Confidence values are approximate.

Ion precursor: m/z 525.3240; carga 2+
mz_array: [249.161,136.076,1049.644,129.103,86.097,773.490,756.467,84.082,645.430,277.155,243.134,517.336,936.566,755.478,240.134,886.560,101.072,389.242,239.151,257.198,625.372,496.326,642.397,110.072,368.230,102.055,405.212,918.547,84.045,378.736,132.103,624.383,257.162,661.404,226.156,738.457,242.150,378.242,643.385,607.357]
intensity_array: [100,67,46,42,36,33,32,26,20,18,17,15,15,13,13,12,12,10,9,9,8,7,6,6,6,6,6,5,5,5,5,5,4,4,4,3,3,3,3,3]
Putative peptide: YIQKKKEL
Confidence in the match: 99%
Alternative assignments: n/a
Backbone bonds with an ion: 6 of 7 | Observed mass: 1048.633 Da | Order taken from the database: K6-E7
What each peak is: y1 at 132.103; y3 at 389.242; y4 at 517.336; y5 at 645.430; y6 at 773.490; y7 at 886.560; b2 at 277.155; b3 at 405.212; b5 at 661.404; b7 at 918.547; y2-H2O at 243.134; y6-H2O at 755.478; y6-NH3 at 756.467; y6-H2O++ at 378.242; y6-NH3++ at 378.736; b5-H2O at 643.385; a2 at 249.161; precursor at 1049.644; internal IQ at 242.150; internal QK at 257.162; internal KK at 257.198; imm(E-H2O) at 84.045; imm(K-NH3) at 84.082; imm(L/I) at 86.097; imm(Q) at 101.072; imm(E) at 102.055; imm(Y) at 136.076

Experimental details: The sample was sourced from Homo sapiens. Experimental condition: extract: MHC class I immunoprecipitated peptides. The workflow contained no protease digestion step. Note that the instrument was orbitrap.